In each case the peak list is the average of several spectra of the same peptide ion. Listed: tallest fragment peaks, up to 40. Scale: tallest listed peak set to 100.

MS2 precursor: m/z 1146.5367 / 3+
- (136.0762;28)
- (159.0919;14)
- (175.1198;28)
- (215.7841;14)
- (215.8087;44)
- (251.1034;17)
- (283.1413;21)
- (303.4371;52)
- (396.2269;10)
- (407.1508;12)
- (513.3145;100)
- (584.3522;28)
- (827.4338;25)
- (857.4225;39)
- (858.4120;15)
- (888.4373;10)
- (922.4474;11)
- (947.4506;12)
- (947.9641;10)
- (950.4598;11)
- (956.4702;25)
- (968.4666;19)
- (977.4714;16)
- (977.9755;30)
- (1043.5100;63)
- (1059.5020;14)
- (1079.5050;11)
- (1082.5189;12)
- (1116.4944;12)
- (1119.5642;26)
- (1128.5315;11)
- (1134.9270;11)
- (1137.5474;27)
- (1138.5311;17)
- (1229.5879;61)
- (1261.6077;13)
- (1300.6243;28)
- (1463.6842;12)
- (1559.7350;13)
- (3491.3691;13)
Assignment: SYSSIFSTLC(+57.02)QTKDVDAAYAWSEENAPLQR
Assignment confidence: 90%
PTMs: carbamidomethylation on C10
Bond coverage: 11 of 29
Organism: Escherichia coli
Stretches of unproven order: S1-Y2, S3-Q11, T12-A18, E24-N25, P27-Q29
Identified fragments: 136.08: Imm-Y; 159.09: Imm-W; 175.12: y1; 251.10: b2; 283.14: int NAP; 396.23: int NAPL; 407.15: b4-H2O; 513.31: y4; 584.35: y5; 827.43: y7; 956.47: y8; 968.47: b9-H2O; 1043.51: y9; 1082.52: y19 2+; 1137.55: y20-H2O 2+; 1229.59: y10; 1300.62: y11; 1463.68: y12

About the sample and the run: The specimen is from Escherichia coli. Fragmented by HCD.